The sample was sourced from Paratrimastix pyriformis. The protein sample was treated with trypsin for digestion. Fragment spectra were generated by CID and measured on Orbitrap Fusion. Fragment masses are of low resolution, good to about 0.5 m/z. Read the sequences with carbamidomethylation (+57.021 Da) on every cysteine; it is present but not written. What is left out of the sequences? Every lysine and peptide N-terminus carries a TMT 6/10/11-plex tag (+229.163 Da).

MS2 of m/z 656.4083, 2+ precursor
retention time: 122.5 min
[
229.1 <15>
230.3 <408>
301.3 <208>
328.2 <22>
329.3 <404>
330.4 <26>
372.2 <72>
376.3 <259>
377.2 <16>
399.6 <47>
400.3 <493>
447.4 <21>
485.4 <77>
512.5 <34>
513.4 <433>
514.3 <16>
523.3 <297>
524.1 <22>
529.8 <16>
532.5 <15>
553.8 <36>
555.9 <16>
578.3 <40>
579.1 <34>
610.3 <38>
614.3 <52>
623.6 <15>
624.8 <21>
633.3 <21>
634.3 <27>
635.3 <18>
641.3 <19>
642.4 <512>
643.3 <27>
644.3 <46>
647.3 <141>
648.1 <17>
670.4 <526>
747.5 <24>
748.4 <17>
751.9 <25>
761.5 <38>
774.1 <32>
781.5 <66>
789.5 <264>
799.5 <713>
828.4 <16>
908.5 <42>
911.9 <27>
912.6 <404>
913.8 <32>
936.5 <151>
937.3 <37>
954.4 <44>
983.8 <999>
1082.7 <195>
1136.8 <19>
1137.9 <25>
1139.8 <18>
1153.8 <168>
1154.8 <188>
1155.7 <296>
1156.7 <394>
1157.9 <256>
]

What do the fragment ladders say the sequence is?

Since the precursor at m/z 656.4083 has charge 2+, its neutral mass is 1310.802 Da.

y ladder, starting at 19.018 for water plus a proton, read from the C-terminus:
y1 376.3: +357.3 = K(+229.16)
y2 523.3: +147.0 = F
y3 670.4: +147.1 = F
y4 799.5: +129.1 = E
y5 912.6: +113.1 = L/I
y6 983.8: +71.2 = A
From the last y ion to the whole peptide (MH+): 328.0 = V with the terminal +229.16

We read the b series from the N-terminus, starting from a proton (1.007):
b1 329.3: +328.3 = V with the terminal +229.16
b2 400.3: +71.0 = A
b3 513.4: +113.1 = L/I
b4 642.4: +129.0 = E
b5 789.5: +147.1 = F
b6 936.5: +147.0 = F
Step from the final b ion to the whole peptide (MH+ - H2O): 357.3 = K(+229.16)

matched_peptide = VAIEFFK; calculated_mass = 1310.800 Da. These steps cannot tell L from I.

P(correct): 99%
Peak labels: 301.3 is a1; 329.3 is b1; 372.2 is a2; 376.3 is y1; 377.2 is y1 M+1; 400.3 is b2; 485.4 is a3; 513.4 is b3; 514.3 is b3 M+1; 523.3 is y2; 524.1 is y2 M+1; 642.4 is b4; 643.3 is b4 M+1; 647.3 is parent-18^2+; 670.4 is y3; 761.5 is a5; 781.5 is y4-18; 789.5 is b5; 799.5 is y4; 908.5 is a6; 912.6 is y5; 913.8 is y5 M+1; 936.5 is b6; 937.3 is b6 M+1; 983.8 is y6